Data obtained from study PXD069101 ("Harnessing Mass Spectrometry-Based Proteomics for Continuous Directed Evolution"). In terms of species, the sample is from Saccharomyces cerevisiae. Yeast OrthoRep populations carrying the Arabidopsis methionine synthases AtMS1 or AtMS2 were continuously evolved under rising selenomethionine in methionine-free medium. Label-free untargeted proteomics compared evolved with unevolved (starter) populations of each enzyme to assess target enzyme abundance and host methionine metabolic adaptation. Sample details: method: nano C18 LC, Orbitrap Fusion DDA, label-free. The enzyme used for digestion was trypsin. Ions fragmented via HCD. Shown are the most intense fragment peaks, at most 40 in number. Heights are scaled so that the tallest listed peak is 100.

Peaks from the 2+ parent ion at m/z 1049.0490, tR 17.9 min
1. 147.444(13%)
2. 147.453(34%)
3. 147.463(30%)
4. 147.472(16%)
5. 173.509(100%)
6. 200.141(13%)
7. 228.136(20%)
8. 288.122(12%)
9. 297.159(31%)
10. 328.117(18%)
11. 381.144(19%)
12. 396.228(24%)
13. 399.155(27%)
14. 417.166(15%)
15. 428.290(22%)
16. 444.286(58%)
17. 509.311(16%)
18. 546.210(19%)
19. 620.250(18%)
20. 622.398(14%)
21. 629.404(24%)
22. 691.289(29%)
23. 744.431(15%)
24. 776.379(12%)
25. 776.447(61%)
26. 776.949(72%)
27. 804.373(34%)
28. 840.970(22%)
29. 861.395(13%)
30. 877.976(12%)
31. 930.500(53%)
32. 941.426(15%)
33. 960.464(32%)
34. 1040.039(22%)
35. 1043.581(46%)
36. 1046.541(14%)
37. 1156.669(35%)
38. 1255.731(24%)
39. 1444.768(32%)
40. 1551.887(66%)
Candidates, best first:
#1 EESAEPAQVILGEDGKPLSK (90%)
Modifications: none
Theoretical neutral mass: 2096.0637 Da
Precursor error: +9.4 ppm
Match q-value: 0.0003
Protein: Aspartate--tRNA ligase, cytoplasmic (DPS1, P04802)
Residues: 12-31
Protein's organism: Saccharomyces cerevisiae
Neutral mass: 2096.083 Da
Ion assignments:
200.141,QV-CO internal
228.136,QV internal
288.122,ESA internal
297.159,PAQ internal
328.117,b3-H2O
396.228,PAQV internal
399.155,b4-H2O
417.166,b4
444.286,y4
509.311,PAQVI internal
546.210,b5
622.398,PAQVIL internal
629.404,y6
744.431,y7
776.447,y15^2
776.949,y15^2+i
840.970,y16^2
930.500,y9
941.426,b9
1040.039,precursor-H2O^2
1043.581,y10
1156.669,y11
1255.731,y12
1551.887,y15